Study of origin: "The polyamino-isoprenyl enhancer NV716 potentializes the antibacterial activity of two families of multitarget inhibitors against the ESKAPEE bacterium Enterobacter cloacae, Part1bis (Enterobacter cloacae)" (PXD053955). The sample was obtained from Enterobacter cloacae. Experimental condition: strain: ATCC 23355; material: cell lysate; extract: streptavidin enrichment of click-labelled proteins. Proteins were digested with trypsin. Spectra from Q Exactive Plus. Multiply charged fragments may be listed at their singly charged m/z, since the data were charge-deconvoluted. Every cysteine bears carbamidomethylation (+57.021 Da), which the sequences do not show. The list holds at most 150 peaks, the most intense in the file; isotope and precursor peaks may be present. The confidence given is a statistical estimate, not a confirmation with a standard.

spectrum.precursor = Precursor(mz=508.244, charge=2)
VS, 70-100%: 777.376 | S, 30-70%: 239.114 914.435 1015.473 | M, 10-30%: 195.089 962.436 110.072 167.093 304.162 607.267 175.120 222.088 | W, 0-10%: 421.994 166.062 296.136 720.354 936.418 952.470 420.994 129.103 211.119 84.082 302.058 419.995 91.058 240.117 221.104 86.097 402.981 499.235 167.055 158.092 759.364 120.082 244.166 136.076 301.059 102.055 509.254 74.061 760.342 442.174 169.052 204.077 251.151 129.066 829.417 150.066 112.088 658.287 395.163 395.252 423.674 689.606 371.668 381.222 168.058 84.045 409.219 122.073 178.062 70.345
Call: THGLSSEER
Est. probability: 0.99
Modified residues: none; Elemental formula: C40H66N14O17; Monoisotopic mass: 1014.4730 Da; Intensity explained: 64%; Neutral mass: 1014.473 Da; Order not shown by the fragments: S5-E7
Fragment matches: 175.120 y(1), 304.162 y(2), 607.267 y(5), 720.354 y(6), 777.376 y(7), 914.435 y(8), 239.114 b(2), 296.136 b(3), 409.219 b(4), 158.092 y(1)-NH3, 759.364 y(7)-H2O, 760.342 y(7)-NH3, 221.104 b(2)-H2O, 74.061 a(1), 211.119 a(2), 381.222 a(4), 499.235 parent-H2O++, 167.093 int. HG-CO, 195.089 int. HG, 84.045 imm(E-H2O), 86.097 imm(L/I), 102.055 imm(E), 110.072 imm(H), 112.088 imm(R-NH3), 240.117 b(2) M+1